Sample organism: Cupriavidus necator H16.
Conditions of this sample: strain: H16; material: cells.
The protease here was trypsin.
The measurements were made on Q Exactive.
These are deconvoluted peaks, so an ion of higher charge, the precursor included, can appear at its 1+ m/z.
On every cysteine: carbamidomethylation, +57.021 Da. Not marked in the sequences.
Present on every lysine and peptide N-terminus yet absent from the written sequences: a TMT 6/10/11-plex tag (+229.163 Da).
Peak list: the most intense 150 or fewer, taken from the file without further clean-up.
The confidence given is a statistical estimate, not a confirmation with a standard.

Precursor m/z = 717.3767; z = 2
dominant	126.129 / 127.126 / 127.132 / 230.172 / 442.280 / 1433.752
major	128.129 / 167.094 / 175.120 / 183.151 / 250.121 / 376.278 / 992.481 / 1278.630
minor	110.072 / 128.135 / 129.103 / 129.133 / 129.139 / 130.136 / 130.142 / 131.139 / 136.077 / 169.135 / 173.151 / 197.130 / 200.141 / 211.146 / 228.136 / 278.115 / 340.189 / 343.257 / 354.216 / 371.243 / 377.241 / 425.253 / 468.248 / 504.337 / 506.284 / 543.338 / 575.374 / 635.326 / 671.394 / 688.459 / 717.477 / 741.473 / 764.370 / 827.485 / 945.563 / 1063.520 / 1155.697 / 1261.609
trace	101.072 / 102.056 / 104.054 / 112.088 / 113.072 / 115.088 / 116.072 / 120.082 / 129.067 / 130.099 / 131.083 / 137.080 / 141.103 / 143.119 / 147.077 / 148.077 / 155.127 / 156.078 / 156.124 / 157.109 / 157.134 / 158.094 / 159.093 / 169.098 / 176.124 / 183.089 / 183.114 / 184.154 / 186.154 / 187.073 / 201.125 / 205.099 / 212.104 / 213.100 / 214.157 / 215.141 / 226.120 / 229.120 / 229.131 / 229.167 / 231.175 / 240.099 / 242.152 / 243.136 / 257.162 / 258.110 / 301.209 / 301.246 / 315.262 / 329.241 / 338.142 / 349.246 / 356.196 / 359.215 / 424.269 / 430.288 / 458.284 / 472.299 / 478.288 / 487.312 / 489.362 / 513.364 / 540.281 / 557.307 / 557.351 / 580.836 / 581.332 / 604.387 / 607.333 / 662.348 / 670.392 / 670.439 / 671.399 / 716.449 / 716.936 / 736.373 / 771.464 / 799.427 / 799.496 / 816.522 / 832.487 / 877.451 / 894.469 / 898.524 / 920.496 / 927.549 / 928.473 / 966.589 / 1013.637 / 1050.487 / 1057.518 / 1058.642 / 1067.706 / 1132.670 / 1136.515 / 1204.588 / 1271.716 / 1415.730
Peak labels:
  175.120 y1
  371.243 y3
  442.280 y4
  557.307 y5
  670.392 y6
  799.427 y7
  928.473 y8
  1057.518 y9
  377.241 b1
  506.284 b2
  635.326 b3
  764.370 b4
  877.451 b5
  992.481 b6
  1063.520 b7
  157.109 y1-H2O
  158.094 y1-NH3
  257.162 y2-NH3
  354.216 y3-NH3
  424.269 y4-H2O
  425.253 y4-NH3
  540.281 y5-NH3
  349.246 a1
  478.288 a2
  607.333 a3
  736.373 a4
  1433.752 precursor
  102.056 E immonium
  112.088 R-NH3 immonium
  120.082 F immonium
  230.172 tag ion
  126.129 reporter ion
  127.126 reporter ion
  127.132 reporter ion
  128.129 reporter ion
  128.135 reporter ion
  129.133 reporter ion
  129.139 reporter ion
  130.136 reporter ion
  130.142 reporter ion
  131.139 reporter ion
  176.124 y1 iso1
  231.175 tag ion iso1
  671.399 y6 iso1
Assignment: FEEELDAPVR
P(correct): 99%
Modifications: only the fixed ones; Share of listed intensity explained: 59%; Cleavages seen: 8 of 9; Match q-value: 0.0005; From protein: Inosine-5'-monophosphate dehydrogenase (guaB, Q0KA41); Residues: 139-148; Measured neutral mass: 1432.739 Da